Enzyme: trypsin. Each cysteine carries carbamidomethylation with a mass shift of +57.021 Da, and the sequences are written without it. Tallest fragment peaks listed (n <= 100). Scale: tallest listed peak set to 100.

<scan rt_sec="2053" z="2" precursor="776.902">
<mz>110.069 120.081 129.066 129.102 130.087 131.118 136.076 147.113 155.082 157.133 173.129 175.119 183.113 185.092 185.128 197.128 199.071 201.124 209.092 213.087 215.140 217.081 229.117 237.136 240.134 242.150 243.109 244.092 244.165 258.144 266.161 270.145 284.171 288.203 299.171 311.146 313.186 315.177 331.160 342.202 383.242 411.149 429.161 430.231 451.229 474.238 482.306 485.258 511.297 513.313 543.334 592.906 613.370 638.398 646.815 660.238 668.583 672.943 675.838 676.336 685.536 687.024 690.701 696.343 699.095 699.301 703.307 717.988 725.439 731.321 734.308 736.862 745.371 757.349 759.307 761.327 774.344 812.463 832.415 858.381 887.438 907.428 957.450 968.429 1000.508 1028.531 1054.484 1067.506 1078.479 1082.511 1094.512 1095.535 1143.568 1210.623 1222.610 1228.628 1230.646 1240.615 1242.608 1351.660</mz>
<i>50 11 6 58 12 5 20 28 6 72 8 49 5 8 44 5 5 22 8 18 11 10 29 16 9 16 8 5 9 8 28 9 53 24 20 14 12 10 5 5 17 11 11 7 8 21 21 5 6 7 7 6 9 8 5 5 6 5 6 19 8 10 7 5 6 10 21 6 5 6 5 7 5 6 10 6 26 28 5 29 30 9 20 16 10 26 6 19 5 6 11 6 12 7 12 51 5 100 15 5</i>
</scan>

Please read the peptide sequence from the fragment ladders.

The precursor m/z of 776.902 at charge 2+ translates to a neutral mass of 1551.789 Da.

Start at 19.018 (water plus a proton) and follow the y series from the C-terminus:
y1 147.113: +128.095 = K
y2 284.171: +137.058 = H
y3 383.242: +99.071 = V
y4 482.306: +99.064 = V
y? 638.398: +156.092 = a gap (could be R, or G + V, in either order)
y? 812.463: +174.065 = a mass that would fit S + S
y? 1028.531: +216.068 = a gap (could be D + T, or E + S, in either order)
y? 1143.568: +115.037 = D
y? 1240.615: +97.047 = P
MH+ exceeds the last y ion by 312.18, corresponding to an unresolved gap

Stepping through the b ions from the N-terminus, beginning from a proton (1.007):
b2 185.128: +184.121 = a gap (could be A + L/I, in either order)
b3 313.186: +128.058 = Q

These steps get as far as [gap 184.121]QPD[gap 216.068][gap 174.065][gap 156.092]VVHK, leaving the gaps open.

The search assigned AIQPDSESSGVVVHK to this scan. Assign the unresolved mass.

AI weighs 184.121, for the gap of 184.121.
SE weighs 216.075, for the gap of 216.068.
SS weighs 174.064, for the gap of 174.065.
GV weighs 156.090, for the gap of 156.092.
Peptide mass: 1551.789 Da (calculated).

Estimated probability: 99%
Assigned peaks: y12 = 1240.615, a2 = 157.133, y1-H2O = 129.102, y2 = 284.171, H immonium = 110.069, b2 = 185.128, y8 = 812.463, y2-H2O = 266.161, y1 = 147.113, y10 = 1028.531, y4 = 482.306, y3 = 383.242, y1-NH3 = 130.087, y12-H2O = 1222.610, y11 = 1143.568, b3 = 313.186, internal PDSE = 429.161, y6 = 638.398, y13-H2O++ = 675.838, y13-NH3 = 1351.660, internal SSGV = 331.160